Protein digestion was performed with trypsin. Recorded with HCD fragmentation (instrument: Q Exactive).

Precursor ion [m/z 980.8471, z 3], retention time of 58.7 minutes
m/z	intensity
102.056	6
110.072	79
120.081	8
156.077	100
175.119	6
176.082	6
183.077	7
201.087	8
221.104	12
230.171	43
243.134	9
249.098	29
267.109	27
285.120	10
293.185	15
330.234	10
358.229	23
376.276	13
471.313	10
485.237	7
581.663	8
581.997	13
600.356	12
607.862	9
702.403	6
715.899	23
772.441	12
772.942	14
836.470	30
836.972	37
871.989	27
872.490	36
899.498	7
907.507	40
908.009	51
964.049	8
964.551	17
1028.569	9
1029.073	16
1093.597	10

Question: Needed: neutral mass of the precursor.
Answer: Taking the proton mass 1.00728 off the m/z and then multiplying by 3 gives 2939.519 Da.

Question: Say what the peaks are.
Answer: y(1) (156.077) | y(2) (285.120) | y(4) (485.237) | b(1) (358.229) | b(2) (471.313) | b(3) (600.356) | b(6)++ (607.862) | b(8)++ (715.899) | b(9)++ (772.441) | b(10)++ (836.470) | b(11)++ (871.989) | b(12)++ (907.507) | b(13)++ (964.049) | b(14)++ (1028.569) | y(2)-H2O (267.109) | a(1) (330.234) | int(EA-H2O) (183.077) | int(EA) (201.087) | int(IE) (243.134) | int(QEK[+229.1629]S) (702.403) | immonium E (102.056) | immonium H (110.072) | intact tag (230.171) | b(9)++ isotope (772.942) | b(10)++ isotope (836.972) | b(11)++ isotope (872.490) | b(12)++ isotope (908.009) | b(14)++ isotope (1029.073)

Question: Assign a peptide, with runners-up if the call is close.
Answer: [+229.1629]-QIEQEK[+229.1629]SELQAALEEAEASLEH (very high, 99%)

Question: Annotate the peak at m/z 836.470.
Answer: m/z 836.470 represents b(10)++, namely the first 10 residues (QIEQEKSELQ), charge 2+.

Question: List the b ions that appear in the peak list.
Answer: b1, b2, b3, b6, b8, b9, b10, b11, b12, b13 and b14.